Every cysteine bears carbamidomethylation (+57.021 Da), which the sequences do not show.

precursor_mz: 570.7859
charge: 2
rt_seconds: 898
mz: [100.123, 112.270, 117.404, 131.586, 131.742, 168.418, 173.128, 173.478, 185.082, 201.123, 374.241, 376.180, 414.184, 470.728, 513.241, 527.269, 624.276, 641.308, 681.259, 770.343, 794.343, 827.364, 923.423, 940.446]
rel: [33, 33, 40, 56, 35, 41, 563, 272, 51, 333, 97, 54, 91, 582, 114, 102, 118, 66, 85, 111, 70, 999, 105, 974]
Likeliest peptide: SILGEQHNDK
Confidence in the match: very strong
PTMs: none; Matched intensity: 82%; Cleavages seen: 6 of 9; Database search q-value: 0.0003; Protein: Ubiquitin-protein ligase E3 RBBP6 family protein (mpe1, B6K0V3); Order not shown by the fragments: E5-Q6, N8-K10
Peak annotations:
| m/z | ion |
|---|---|
| 827.36 | y_7 |
| 940.45 | y_8 |
| 470.73 | y_8²⁺ |
| 173.13 | a_2 |
| 201.12 | b_2 |
| 624.28 | y_5-NH3 |
| 513.24 | y_4 |
| 770.34 | y_6 |
| 923.42 | y_8-NH3 |
| 527.27 | y_9²⁺ |
| 414.18 | y_7²⁺ |
| 376.18 | y_3 |

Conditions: The analysed material came from Schizosaccharomyces japonicus. Conditions of this sample: material: vegetative cells; genotype: Pab2-TurboID fusion; treatment: bait: Pab2-TurboID proximity labeling; extract: streptavidin enrichment of biotinylated proteins. Digest: trypsin. The instrument in this experiment was Orbitrap Fusion; ions were fragmented by HCD.